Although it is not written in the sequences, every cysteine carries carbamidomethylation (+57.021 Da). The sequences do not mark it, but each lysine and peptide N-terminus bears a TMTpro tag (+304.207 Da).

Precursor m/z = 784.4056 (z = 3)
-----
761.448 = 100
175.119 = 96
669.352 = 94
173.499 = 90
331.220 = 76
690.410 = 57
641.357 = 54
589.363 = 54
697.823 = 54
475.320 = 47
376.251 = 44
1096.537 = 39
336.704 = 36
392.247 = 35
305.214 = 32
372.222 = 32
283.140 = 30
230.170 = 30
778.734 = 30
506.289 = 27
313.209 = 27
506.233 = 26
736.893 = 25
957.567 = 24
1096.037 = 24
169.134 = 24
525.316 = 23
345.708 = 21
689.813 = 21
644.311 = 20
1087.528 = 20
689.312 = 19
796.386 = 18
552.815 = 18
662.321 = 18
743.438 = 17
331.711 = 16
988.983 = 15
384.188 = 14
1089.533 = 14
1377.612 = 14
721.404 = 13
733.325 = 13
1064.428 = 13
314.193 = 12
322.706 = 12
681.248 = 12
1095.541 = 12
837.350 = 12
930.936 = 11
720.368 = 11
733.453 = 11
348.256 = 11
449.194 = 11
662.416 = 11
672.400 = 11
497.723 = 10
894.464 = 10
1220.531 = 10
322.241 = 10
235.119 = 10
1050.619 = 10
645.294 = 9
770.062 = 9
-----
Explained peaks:
175.12: y1 +R
331.22: y2 +R
662.32: y5 +ESD
506.23: y8 2+ +PHD
697.82: y12 2+
376.25: b1 +A
475.32: b2 +V
589.36: b3 +N
690.41: b4 +T
761.45: b5 +A
957.57: b7 +PV
313.21: y2-H2O
314.19: y2-NH3
644.31: y5-H2O
645.29: y5-NH3
449.19: y7-NH3 2+
497.72: y8-NH3 2+
1377.61: y12-NH3
689.31: y12-NH3 2+
672.40: b4-H2O
743.44: b5-H2O
348.26: a1
662.42: a4
733.45: a5
778.73: p-NH3 3+
235.12: int PH
283.14: int PGQ
384.19: int NTAP
681.25: int PHDESD
305.21: cleaved tag
689.81: y12-NH3 2+ isotope
Best match: AVNTAPVPGQTPHDESDRR
Est. probability: 0.99
Modifications: only the fixed ones
Elemental formula: C92[13C]7H160N30[15N]2O34
Calculated mass: 2350.1950 Da
Matched intensity: 54%
Bonds covered: 10 of 18
From protein: Synaptotagmin-7 (Syt7, Q62747)
Species: Rattus norvegicus
Measured neutral mass: 2350.195 Da
Residues whose order the peaks leave open: P6-V7, P8-T11, P12-D14, E15-D17

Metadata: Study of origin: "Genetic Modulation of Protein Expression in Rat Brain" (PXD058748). The analysed material came from Rattus norvegicus. Protein cleavage by trypsin. Precursors were fragmented using HCD; instrument: Orbitrap Fusion.